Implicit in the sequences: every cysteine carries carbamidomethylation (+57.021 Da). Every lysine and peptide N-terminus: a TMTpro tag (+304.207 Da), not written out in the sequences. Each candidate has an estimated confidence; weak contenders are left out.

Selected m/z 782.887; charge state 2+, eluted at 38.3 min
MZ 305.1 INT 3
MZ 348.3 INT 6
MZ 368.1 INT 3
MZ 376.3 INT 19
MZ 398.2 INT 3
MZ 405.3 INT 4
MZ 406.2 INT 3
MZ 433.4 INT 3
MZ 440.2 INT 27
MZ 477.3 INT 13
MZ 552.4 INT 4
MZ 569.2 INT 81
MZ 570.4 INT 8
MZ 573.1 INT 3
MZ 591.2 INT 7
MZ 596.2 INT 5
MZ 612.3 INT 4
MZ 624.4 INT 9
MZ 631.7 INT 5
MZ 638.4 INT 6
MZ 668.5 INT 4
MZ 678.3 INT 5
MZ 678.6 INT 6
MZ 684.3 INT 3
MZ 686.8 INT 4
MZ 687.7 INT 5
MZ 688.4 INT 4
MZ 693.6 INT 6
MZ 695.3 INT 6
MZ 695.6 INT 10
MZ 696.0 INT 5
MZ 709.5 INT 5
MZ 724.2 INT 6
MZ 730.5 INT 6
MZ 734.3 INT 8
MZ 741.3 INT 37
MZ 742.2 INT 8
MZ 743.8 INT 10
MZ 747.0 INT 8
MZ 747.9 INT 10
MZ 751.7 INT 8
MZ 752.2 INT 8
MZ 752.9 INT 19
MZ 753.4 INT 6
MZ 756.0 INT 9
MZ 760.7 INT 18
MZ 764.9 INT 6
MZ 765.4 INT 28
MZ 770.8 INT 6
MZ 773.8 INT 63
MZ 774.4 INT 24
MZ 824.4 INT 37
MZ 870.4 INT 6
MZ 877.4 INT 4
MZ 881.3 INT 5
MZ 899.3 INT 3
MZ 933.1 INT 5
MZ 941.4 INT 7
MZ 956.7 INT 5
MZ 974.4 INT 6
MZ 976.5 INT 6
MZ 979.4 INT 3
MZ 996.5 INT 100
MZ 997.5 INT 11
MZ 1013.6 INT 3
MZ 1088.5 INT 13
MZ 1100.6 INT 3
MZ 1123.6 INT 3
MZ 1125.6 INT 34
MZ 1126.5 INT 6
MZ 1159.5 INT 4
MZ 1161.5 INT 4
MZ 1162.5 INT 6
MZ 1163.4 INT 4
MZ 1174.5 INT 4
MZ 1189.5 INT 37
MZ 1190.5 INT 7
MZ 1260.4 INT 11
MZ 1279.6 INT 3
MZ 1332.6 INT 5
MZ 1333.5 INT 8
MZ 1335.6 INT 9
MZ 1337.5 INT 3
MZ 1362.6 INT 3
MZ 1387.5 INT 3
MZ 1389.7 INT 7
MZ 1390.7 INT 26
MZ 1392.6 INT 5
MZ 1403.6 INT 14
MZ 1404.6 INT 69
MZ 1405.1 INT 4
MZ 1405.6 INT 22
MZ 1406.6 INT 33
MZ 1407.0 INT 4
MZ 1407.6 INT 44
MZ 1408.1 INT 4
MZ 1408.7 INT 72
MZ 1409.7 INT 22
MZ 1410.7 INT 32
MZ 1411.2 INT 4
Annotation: b7 996.5; y4 569.2; parent-H2O 2+ 773.8; y10 1189.5; b5 824.4; y6 741.3; b8 1125.6; y3 440.2; b10 1390.7; b1 376.3; y9 1088.5; b2 477.3; b7 isotope 997.5; b3 624.4; y6 isotope 742.2; y4 isotope 570.4; y10 isotope 1190.5; y8 941.4; b8 isotope 1126.5; a1 348.3; y7 870.4; y5 684.3
Match: ATFAEGDEHQR
Chance of being right: 99%
Calculated mass: 1563.7602 Da; Intensity explained: 43%; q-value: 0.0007; From protein: Putative cytochrome P450 (KY5_1426c, A0A291Q4Q3); Neutral mass: 1563.759 Da; Order not shown by the fragments: H9-Q10

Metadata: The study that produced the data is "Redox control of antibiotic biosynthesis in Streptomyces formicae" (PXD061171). The sample was obtained from Streptomyces formicae. Digestion was done with trypsin. Fragmentation: CID; instrument: Orbitrap Eclipse. Fragment tolerance: 0.5 m/z.